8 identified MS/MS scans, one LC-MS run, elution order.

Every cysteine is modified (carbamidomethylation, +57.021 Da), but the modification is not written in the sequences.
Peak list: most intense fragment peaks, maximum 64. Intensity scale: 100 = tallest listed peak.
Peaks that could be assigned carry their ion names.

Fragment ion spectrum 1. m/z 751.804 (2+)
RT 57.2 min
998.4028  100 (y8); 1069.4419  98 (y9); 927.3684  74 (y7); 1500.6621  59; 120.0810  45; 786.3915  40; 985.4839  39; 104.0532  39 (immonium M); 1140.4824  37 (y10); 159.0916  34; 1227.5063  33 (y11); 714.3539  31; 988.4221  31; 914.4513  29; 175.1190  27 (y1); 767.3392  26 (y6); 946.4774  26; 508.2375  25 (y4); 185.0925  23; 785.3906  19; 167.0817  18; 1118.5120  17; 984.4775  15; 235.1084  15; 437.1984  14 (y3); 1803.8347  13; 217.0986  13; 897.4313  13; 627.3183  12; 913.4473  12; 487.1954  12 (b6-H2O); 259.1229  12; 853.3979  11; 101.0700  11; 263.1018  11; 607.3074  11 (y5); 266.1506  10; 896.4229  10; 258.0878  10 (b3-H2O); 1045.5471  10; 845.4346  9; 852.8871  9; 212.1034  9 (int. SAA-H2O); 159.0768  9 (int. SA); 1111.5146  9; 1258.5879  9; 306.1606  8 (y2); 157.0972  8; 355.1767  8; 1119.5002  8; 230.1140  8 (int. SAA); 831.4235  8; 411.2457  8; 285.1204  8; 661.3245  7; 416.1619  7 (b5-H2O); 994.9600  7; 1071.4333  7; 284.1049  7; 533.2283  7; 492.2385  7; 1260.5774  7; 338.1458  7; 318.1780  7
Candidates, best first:
1) GSMSAAACCVAMMR: 99%
Mods: only the fixed ones; Theoretical neutral mass: 1501.5968 Da; Order taken from the database: G1-M3

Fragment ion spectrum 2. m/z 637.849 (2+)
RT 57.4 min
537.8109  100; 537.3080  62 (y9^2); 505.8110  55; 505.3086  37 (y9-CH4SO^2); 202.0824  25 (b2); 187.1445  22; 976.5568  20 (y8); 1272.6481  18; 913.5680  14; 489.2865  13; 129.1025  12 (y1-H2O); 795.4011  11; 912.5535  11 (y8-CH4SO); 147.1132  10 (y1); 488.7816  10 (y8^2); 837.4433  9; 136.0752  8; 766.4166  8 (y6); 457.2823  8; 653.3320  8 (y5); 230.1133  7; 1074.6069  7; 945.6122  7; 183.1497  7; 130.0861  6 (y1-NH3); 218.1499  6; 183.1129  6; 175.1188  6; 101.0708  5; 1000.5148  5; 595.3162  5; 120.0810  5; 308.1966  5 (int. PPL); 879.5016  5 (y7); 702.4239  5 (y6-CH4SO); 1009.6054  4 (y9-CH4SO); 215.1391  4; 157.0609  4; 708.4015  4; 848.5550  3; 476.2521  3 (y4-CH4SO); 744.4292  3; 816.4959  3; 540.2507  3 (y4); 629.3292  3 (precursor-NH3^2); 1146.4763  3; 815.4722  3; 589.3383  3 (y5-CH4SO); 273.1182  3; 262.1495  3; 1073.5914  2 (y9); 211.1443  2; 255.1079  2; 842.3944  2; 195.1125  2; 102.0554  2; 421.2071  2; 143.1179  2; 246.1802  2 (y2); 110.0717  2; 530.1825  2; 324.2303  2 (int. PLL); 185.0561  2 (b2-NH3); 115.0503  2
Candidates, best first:
1) SNPPLLIM(ox)M(ox)VK: 99%
Mods: oxidation on M8 and oxidation on M9; Theoretical neutral mass: 1273.6774 Da; Order taken from the database: S1-N2
Probable second peptide in the scan: NGTYEIISGYR/2 at m/z 636.82, with y1 = 175.1188, b3 = 273.1182, y5 = 595.3162, y6 = 708.4015, y7 = 837.4433

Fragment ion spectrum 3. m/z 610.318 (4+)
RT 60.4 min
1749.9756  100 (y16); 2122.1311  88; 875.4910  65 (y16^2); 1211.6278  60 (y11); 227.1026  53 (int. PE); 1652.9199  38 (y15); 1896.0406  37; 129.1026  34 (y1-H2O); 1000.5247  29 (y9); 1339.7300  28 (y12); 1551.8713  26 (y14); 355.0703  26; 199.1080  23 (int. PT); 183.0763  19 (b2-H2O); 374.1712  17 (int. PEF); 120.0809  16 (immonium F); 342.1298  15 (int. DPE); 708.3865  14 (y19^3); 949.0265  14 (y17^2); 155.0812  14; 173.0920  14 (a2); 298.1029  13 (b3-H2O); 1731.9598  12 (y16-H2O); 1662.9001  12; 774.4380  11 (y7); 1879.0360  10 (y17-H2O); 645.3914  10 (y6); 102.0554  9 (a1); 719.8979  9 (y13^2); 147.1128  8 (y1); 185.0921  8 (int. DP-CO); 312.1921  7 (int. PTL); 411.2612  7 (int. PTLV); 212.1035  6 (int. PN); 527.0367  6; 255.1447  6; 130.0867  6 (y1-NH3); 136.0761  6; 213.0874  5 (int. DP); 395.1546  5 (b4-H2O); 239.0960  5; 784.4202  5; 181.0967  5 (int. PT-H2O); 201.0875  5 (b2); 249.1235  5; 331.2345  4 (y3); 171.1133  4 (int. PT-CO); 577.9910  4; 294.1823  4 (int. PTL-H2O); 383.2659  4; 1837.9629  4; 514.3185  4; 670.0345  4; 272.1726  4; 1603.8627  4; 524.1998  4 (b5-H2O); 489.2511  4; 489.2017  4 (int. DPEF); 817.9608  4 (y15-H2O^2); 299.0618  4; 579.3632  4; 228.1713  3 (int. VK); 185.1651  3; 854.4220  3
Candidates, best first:
1) EADPEFPTLVKPNPEEGKEALK: 99%
Mods: none; Theoretical neutral mass: 2437.2377 Da; Order taken from the database: E1-A2, P4-E5, P12-N13, P14-E15, G17-E19, A20-L21

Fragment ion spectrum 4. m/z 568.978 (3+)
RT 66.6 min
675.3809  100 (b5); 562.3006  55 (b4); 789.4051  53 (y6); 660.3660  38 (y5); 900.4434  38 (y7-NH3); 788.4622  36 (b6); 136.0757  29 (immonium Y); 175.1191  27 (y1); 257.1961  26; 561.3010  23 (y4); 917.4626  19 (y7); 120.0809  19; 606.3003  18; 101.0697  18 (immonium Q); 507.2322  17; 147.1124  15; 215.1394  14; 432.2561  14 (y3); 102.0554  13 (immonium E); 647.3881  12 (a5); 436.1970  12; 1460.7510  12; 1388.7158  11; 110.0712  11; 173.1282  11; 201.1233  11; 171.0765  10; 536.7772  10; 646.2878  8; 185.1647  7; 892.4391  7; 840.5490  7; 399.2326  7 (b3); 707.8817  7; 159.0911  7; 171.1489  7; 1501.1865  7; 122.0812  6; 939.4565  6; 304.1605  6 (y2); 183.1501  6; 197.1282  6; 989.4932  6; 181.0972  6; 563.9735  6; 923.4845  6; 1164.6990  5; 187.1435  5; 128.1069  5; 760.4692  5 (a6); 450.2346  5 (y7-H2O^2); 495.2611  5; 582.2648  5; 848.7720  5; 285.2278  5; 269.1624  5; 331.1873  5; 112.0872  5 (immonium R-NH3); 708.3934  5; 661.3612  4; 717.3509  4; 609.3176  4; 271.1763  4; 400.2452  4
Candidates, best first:
1) RIEYLLQEVEKER: 99%
Mods: none; Theoretical neutral mass: 1703.9206 Da; Order taken from the database: R1-E3

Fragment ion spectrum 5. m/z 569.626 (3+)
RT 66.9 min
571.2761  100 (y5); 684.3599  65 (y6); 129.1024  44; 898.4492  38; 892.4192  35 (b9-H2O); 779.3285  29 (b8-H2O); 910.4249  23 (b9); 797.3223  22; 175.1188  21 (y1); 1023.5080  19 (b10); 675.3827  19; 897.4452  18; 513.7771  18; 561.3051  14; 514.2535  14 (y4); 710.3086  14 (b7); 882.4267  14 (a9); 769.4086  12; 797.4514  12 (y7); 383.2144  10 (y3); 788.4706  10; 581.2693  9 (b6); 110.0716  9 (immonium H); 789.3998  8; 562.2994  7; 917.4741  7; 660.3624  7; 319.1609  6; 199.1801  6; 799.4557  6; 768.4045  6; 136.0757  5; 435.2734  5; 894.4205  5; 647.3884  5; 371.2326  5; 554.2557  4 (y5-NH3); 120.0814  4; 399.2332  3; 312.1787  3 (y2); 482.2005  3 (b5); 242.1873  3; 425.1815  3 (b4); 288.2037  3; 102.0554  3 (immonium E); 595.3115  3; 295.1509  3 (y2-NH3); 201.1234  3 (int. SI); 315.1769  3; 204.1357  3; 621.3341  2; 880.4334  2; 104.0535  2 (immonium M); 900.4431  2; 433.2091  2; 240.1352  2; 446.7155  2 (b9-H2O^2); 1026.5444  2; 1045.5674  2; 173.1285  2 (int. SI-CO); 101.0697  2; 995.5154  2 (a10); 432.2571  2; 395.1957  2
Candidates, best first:
1) ATDHGVESILIGMAHR: 99%
Mods: none; Theoretical neutral mass: 1705.8570 Da; Order taken from the database: A1-H4, S8-I9
Probable second peptide in the scan: RIEYLLQEVEKER/3 at m/z 568.98, with b3 = 399.2332, y3 = 432.2571, b4 = 562.2994, y5 = 660.3624, b5 = 675.3827, b6 = 788.4706, y7 = 917.4741, b8 = 1045.5674

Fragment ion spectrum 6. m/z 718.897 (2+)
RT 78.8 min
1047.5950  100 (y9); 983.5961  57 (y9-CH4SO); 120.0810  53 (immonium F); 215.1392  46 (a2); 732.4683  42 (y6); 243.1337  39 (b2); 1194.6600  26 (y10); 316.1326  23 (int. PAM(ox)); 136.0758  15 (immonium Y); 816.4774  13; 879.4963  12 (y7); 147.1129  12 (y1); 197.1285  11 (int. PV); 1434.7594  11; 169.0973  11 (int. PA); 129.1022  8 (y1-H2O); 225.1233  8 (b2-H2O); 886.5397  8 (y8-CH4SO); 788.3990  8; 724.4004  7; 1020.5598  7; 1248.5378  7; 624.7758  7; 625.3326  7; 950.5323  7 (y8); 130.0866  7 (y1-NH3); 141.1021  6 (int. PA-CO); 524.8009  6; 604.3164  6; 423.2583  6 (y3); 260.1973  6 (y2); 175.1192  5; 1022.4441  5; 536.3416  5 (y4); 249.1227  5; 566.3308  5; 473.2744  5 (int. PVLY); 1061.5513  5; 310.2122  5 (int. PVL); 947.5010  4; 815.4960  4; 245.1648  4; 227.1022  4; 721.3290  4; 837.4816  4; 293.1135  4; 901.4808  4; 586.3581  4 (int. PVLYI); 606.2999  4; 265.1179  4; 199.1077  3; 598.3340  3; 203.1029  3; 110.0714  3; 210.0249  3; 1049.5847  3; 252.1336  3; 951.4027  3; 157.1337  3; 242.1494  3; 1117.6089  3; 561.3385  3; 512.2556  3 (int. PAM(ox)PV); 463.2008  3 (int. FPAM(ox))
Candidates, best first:
1) ELFPAM(ox)PVLYIK: 99%
Mods: oxidation on M6; Theoretical neutral mass: 1435.7785 Da; Order taken from the database: E1-L2, P7-V8

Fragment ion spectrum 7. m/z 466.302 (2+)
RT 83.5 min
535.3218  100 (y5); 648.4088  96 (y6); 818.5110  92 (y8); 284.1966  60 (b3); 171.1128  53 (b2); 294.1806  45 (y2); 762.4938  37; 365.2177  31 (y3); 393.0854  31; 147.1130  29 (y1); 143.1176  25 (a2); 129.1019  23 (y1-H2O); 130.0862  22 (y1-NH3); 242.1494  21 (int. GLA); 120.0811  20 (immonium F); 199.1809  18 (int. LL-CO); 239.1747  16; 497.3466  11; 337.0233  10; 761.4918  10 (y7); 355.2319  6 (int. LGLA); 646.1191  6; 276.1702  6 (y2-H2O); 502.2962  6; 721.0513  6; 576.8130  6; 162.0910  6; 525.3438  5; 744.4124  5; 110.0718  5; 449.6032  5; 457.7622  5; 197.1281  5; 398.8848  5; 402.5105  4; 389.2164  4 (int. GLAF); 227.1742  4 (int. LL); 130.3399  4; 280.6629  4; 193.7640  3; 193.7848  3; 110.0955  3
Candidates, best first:
1) LGLLGLAFK: 99%
Mods: none; Theoretical neutral mass: 930.5902 Da; Order taken from the database: G5-L6

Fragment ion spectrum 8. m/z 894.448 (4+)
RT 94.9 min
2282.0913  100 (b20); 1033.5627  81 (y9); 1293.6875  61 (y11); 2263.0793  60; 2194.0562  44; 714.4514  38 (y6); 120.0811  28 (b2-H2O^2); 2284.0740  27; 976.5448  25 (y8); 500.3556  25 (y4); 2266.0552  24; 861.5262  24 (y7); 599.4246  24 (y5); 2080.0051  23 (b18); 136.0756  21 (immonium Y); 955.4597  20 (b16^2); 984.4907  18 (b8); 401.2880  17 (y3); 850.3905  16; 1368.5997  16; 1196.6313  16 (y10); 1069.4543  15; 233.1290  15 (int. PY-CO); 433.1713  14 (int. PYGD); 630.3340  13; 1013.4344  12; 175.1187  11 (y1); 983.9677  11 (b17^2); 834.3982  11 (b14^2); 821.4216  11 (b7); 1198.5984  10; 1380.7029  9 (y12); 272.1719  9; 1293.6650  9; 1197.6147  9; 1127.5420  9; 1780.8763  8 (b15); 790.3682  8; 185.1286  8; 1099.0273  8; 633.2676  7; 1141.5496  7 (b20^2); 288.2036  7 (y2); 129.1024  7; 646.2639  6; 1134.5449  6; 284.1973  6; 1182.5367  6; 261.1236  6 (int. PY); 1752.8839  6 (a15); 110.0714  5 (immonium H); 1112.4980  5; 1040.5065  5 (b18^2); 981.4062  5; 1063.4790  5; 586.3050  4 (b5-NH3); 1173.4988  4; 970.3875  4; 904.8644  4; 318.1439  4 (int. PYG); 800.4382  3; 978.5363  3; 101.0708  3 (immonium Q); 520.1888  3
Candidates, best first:
1) KQFAQFAYVSLCSHIEGLDSPYGDFDVVIIR: 99%
Mods: only the fixed ones; Theoretical neutral mass: 3573.7602 Da; Order taken from the database: K1-A7, V9-H14

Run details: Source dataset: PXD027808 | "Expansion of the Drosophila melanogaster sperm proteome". Species sampled: Drosophila melanogaster. Digestion enzyme: trypsin. For these measurements the instrument was Q Exactive.